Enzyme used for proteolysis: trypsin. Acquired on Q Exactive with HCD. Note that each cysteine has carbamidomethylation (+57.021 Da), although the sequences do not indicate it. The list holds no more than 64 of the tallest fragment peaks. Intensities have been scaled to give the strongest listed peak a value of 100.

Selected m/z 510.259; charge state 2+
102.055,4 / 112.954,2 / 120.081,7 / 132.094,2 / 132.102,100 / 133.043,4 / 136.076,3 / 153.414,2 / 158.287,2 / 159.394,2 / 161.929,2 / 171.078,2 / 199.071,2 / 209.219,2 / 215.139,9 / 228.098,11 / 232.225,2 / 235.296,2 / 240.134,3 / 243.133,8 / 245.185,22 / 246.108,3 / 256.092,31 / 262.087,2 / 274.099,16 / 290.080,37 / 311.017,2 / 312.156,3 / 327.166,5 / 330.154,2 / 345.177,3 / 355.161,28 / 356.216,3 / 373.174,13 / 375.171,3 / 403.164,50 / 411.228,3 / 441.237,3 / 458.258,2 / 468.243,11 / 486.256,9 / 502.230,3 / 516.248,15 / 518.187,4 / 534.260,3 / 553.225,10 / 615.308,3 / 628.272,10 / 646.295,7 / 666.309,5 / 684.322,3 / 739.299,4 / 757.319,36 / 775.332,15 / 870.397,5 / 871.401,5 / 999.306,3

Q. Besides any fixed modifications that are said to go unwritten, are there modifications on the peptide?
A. No modification to report.

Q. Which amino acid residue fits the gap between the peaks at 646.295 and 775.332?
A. The observed gap, 129.037, agrees with the residue mass of glutamate (E), 129.043.

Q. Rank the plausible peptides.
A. DGTVLCELI - secure, 99%

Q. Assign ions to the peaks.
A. 132.102: y1; 245.185: y2; 534.260: y4; 274.099: b3; 373.174: b4; 486.256: b5; 646.295: b6; 775.332: b7; 356.216: y3-H2O; 516.248: y4-H2O; 256.092: b3-H2O; 355.161: b4-H2O; 468.243: b5-H2O; 628.272: b6-H2O; 757.319: b7-H2O; 870.397: b8-H2O; 246.108: a3; 345.177: a4; 458.258: a5; 215.139: int EL-CO; 243.133: int EL; 262.087: int CE-CO; 290.080: int CE; 403.164: int LCE; 502.230: int VLCE; 102.055: immonium E; 133.043: immonium C(cam); 871.401: b8-H2O 13C

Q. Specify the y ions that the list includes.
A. y1, y2 and y4.

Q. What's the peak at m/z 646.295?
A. For m/z 646.295, the assignment is b6: the first 6 residues (DGTVLC), charge 1+.

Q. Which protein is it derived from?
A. Transgelin-2 (TAGLN2, P37802), residues 58 to 66.

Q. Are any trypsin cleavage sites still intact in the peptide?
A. No missed sites.